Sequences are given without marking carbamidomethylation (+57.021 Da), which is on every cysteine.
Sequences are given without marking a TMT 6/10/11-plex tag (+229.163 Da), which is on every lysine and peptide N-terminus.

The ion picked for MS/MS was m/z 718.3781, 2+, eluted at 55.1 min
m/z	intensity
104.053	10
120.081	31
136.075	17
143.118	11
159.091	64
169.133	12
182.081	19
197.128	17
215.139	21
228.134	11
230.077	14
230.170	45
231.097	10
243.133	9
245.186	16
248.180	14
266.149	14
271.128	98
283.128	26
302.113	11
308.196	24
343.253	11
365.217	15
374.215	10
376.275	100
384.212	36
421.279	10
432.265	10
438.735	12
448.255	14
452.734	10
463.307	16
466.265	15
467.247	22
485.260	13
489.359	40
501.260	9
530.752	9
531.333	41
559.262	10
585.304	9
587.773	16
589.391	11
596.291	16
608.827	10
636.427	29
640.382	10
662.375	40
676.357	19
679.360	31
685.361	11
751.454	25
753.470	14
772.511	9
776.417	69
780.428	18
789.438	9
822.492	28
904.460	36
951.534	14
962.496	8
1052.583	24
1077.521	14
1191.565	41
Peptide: TTVMNWDGGLL (prob. 99%)
Modified residues: only the fixed ones | Error: +2.5 ppm | Share of listed intensity explained: 27% | Bonds covered: 7 of 10 | Neutral mass: 1434.742 Da
Ions assigned: 104.053 -> immonium M, 159.091 -> immonium W, 228.134 -> int(GGL), 230.077 -> int(DGG), 230.170 -> whole tag, 245.186 -> y2, 432.265 -> b2, 531.333 -> b3, 662.375 -> b4, 776.417 -> b5, 962.496 -> b6, 1077.521 -> b7, 1191.565 -> b9

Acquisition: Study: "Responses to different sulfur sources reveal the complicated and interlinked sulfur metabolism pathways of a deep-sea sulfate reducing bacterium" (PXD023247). The sample is from Oceanidesulfovibrio marinus. Sample conditions: run type: fraction series; strain: CS1; material: cells. Proteins were subjected to digestion with trypsin. Which instrument and fragmentation? Q Exactive Plus and HCD.